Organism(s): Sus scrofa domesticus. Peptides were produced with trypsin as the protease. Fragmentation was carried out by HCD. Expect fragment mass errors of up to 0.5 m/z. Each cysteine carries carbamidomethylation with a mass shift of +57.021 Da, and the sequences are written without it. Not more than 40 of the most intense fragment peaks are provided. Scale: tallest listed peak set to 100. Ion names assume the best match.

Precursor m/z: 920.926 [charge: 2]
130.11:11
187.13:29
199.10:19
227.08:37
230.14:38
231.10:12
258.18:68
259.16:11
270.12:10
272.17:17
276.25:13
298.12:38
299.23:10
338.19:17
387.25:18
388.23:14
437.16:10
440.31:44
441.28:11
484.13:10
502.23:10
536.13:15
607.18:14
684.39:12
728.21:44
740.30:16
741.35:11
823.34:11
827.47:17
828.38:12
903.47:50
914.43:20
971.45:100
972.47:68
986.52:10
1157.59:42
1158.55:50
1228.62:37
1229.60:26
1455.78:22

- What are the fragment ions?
  272.17: y2, 440.31: y4, 740.30: y7, 827.47: y8, 914.43: y9, 971.45: y10, 1157.59: y11, 1228.62: y12, 728.21: y14^2+, 258.18: b2, 387.25: b3, 484.13: b4, 684.39: b6, 1158.55: b11, 230.14: a2, 986.52: a9, 441.28: y4 isotope, 972.47: y10 isotope, 1229.60: y12 isotope

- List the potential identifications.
  #1 AWEPEAWGSSGGWPAPR | near certain

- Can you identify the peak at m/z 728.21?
  The peak at m/z 728.21 belongs to y14^2+, i.e. the last 14 residues (PEAWGSSGGWPAPR), charge 2+.

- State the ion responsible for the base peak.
  m/z 971.45 is y10: the last 10 residues (GSSGGWPAPR), charge 1+.